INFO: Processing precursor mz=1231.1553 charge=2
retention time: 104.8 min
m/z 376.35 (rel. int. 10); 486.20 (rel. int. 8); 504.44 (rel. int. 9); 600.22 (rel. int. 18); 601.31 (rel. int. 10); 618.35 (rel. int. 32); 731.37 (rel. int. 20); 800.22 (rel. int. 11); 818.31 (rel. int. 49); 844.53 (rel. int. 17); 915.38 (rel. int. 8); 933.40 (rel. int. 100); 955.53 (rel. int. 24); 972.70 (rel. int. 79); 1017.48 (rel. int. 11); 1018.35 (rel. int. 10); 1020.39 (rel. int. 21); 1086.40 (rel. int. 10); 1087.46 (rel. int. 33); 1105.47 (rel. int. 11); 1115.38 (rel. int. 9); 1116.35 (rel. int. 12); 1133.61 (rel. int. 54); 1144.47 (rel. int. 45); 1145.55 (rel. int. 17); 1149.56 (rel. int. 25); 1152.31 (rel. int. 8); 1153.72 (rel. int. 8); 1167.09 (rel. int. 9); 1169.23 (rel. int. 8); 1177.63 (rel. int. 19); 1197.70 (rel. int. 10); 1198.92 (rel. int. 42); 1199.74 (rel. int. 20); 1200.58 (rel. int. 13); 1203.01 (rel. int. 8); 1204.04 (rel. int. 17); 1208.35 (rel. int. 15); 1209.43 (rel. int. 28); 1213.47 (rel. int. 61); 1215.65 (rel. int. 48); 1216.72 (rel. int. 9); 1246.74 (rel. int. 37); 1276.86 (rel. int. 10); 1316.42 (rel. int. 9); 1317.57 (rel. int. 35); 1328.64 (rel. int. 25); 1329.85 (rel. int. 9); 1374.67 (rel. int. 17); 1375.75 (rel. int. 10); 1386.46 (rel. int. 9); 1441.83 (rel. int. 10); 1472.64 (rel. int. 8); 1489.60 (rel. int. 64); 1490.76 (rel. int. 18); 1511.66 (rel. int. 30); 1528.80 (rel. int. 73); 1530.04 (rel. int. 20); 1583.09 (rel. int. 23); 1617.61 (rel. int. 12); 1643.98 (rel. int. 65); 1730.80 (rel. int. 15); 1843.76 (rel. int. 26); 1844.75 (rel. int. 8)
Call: (tmt)-QQNW(diox)DSLIAGDQLINQK(tmt) 90%
Modifications: a TMT 6/10/11-plex tag on the N-terminus, dioxidation on W4 and a TMT 6/10/11-plex tag on K17
Elemental formula: C101[13C]8H175N27[15N]2O35
Cleavages seen: 15 of 16
Measured neutral mass: 2460.296 Da
Stretches of unproven order: Q1-Q2
Assigned peaks:
m/z 376.35 (rel. int. 10) "y1"; 486.20 (rel. int. 8) "b2"; 504.44 (rel. int. 9) "y2"; 600.22 (rel. int. 18) "b3"; 601.31 (rel. int. 10) "unknown"; 618.35 (rel. int. 32) "y3"; 731.37 (rel. int. 20) "y4"; 800.22 (rel. int. 11) "b4-H2O"; 818.31 (rel. int. 49) "b4"; 844.53 (rel. int. 17) "y5"; 915.38 (rel. int. 8) "b5-H2O"; 933.40 (rel. int. 100) "b5"; 955.53 (rel. int. 24) "y6-NH3"; 972.70 (rel. int. 79) "y6"; 1017.48 (rel. int. 11) "unknown"; 1018.35 (rel. int. 10) "unknown"; 1020.39 (rel. int. 21) "b6"; 1086.40 (rel. int. 10) "unknown"; 1087.46 (rel. int. 33) "y7"; 1105.47 (rel. int. 11) "a7"; 1115.38 (rel. int. 9) "b7-H2O"; 1116.35 (rel. int. 12) "b7-NH3"; 1133.61 (rel. int. 54) "b7"; 1144.47 (rel. int. 45) "y8"; 1145.55 (rel. int. 17) "y8 13C"; 1149.56 (rel. int. 25) "unknown"; 1152.31 (rel. int. 8) "unknown"; 1153.72 (rel. int. 8) "unknown"; 1167.09 (rel. int. 9) "unknown"; 1169.23 (rel. int. 8) "unknown"; 1177.63 (rel. int. 19) "unknown"; 1197.70 (rel. int. 10) "unknown"; 1198.92 (rel. int. 42) "unknown"; 1199.74 (rel. int. 20) "unknown"; 1200.58 (rel. int. 13) "unknown"; 1203.01 (rel. int. 8) "unknown"; 1204.04 (rel. int. 17) "unknown"; 1208.35 (rel. int. 15) "unknown"; 1209.43 (rel. int. 28) "unknown"; 1213.47 (rel. int. 61) "unknown"; 1215.65 (rel. int. 48) "y9"; 1216.72 (rel. int. 9) "y9 13C"; 1246.74 (rel. int. 37) "b8"; 1276.86 (rel. int. 10) "unknown"; 1316.42 (rel. int. 9) "unknown"; 1317.57 (rel. int. 35) "b9"; 1328.64 (rel. int. 25) "y10"; 1329.85 (rel. int. 9) "unknown"; 1374.67 (rel. int. 17) "b10"; 1375.75 (rel. int. 10) "b10 13C"; 1386.46 (rel. int. 9) "unknown"; 1441.83 (rel. int. 10) "y11"; 1472.64 (rel. int. 8) "b11-NH3"; 1489.60 (rel. int. 64) "b11"; 1490.76 (rel. int. 18) "b11 13C"; 1511.66 (rel. int. 30) "unknown"; 1528.80 (rel. int. 73) "y12"; 1530.04 (rel. int. 20) "unknown"; 1583.09 (rel. int. 23) "unknown"; 1617.61 (rel. int. 12) "b12"; 1643.98 (rel. int. 65) "y13"; 1730.80 (rel. int. 15) "b13"; 1843.76 (rel. int. 26) "b14"; 1844.75 (rel. int. 8) "b14 13C"

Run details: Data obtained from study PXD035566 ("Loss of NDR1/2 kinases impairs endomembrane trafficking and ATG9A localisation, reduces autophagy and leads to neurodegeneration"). The sample under study is from Mus musculus. Sample conditions: strain: C57BL/6J background; material: hippocampus; time: postnatal day 20; extract: total proteome (phospho-enrichment flow-through), high-pH reversed-phase fraction; tmt mix: 5 control and 5 Ndr1/2 double knockout hippocampi; fraction: high-pH fraction 4. Proteins were subjected to digestion with trypsin. The instrument in this experiment was Orbitrap Eclipse; ions were fragmented by CID. MS2 resolution: low (0.5 m/z tolerance).